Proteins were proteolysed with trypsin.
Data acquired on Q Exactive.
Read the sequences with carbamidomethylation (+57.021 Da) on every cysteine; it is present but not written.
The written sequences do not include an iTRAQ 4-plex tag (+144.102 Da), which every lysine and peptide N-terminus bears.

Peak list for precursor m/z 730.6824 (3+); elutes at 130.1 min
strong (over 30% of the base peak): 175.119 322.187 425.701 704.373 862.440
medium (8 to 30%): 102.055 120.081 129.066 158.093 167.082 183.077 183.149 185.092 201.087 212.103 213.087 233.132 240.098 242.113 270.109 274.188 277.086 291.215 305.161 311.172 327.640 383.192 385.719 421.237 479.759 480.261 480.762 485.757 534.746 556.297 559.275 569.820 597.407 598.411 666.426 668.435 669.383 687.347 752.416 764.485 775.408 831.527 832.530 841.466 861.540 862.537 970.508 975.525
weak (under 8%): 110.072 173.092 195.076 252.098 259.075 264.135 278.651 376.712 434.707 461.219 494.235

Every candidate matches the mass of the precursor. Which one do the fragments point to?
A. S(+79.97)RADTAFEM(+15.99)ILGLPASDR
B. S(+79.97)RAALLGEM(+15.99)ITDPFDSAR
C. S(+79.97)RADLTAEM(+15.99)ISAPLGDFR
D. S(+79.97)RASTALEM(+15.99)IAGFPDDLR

Selected: C, S(+79.97)RADLTAEM(+15.99)ISAPLGDFR. Ion matches (b and y): 2 for A, 1 for B, 10 for C and 1 for D.

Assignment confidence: 0.99
Ions assigned:
m/z 322.187: y2
m/z 704.373: y6
m/z 862.440: y8
m/z 175.119: y1
m/z 425.701: b6-H2O^2
m/z 183.077: AE-H2O internal
m/z 970.508: b8-H3PO4
m/z 120.081: Imm-F
m/z 556.297: b4-H3PO4
m/z 485.757: b8-H3PO4^2
m/z 102.055: Imm-E
m/z 559.275: b9-H3PO4^2
m/z 534.746: b8^2
m/z 841.466: b7-H3PO4
m/z 201.087: AE internal
m/z 975.525: y9
m/z 775.408: y7
m/z 327.640: b4^2
m/z 383.192: PLGD internal
m/z 669.383: b5-H3PO4
m/z 305.161: y2-NH3
m/z 421.237: b7-H3PO4^2
m/z 158.093: y1-NH3
m/z 687.347: y6-NH3
m/z 277.086: EM(+15.99) internal
m/z 385.719: b6-H3PO4^2
m/z 173.092: TA internal
m/z 461.219: b7-H2O^2
m/z 494.235: y4
m/z 259.075: EM(+15.99)-H2O internal
m/z 278.651: b4-H3PO4^2
m/z 434.707: b6^2